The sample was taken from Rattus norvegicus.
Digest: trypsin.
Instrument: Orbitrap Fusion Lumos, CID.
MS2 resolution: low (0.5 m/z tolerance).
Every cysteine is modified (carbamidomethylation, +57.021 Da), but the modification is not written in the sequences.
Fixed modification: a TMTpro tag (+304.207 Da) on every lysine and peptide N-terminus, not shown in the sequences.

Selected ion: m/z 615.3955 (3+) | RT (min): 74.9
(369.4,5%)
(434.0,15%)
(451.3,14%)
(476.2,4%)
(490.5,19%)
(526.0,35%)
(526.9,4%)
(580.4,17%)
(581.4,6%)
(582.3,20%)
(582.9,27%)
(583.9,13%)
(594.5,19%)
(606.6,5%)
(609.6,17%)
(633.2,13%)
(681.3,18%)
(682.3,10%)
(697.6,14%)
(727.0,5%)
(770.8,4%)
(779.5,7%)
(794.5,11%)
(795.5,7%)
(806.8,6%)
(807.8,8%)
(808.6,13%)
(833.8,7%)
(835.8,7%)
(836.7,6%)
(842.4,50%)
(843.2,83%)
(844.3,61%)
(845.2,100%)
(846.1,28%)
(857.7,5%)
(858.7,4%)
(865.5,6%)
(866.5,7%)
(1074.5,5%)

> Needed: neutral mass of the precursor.
1843.165 Da; that is (m/z − 1.00728) times 3.

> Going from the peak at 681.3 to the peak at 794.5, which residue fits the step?
It works out to 113.2, which fits leucine or isoleucine (L/I) (residue mass 113.1).

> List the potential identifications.
KELALTEK, probability 0.99

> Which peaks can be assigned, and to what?
526.0 b4++; 582.3 b5++; 681.3 y3; 609.6 p-H2O+++; 580.4 y2; 697.6 b7++; 451.3 y1; 633.2 b6++; 794.5 y4; 682.3 y3 13C; 866.5 b2; 865.5 y5; 581.4 y2 13C; 369.4 b1++